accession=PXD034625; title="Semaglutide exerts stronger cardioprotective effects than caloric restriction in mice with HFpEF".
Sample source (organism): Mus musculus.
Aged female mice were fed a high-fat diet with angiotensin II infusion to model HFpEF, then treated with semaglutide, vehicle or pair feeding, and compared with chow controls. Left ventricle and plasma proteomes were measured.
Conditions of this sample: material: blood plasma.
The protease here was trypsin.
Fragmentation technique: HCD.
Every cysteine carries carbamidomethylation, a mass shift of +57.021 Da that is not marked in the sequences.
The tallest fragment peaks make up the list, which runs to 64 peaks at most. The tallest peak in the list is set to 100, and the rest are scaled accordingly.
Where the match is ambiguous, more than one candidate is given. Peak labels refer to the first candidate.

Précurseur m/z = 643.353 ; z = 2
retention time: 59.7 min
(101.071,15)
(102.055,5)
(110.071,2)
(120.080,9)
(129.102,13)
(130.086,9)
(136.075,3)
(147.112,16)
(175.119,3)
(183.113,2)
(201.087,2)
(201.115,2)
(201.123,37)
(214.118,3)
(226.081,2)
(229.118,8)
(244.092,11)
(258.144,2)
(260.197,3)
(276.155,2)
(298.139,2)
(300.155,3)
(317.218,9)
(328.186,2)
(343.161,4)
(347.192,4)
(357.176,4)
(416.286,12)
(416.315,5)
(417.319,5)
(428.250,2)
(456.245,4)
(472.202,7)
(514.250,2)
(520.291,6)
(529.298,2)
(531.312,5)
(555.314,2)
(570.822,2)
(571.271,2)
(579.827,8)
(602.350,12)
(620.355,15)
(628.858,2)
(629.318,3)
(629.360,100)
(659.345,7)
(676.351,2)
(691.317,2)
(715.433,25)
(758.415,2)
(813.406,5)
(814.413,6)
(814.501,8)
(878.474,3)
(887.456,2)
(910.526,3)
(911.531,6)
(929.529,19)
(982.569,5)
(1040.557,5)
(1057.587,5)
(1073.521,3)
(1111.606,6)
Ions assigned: 101.07 is imm. Q, 129.10 is y1-H2O, 130.09 is y1-NH3, 147.11 is y1, 201.12 is a2, 229.12 is b2, 244.09 is internal-QD, 260.20 is y2, 300.16 is internal-LAD, 317.22 is y3, 328.19 is internal-DVL, 343.16 is internal-QDV, 357.18 is b3, 416.29 is y4, 456.25 is internal-LQDV, 472.20 is b4, 520.29 is y10-H2O++, 529.30 is y10++, 531.31 is y5, 571.27 is b5, 602.35 is y6, 715.43 is y7, 814.50 is y8, 929.53 is y9, 1040.56 is y10-NH3, 1057.59 is y10
Possible peptides: {"DLQDVLADVGIK": 0.99}
Modified residues: none; Molecular formula: C56H96N14O20; Measured neutral mass: 1284.691 Da; Peptide ends: one end was not made by the enzyme; Order taken from the database: D1-L2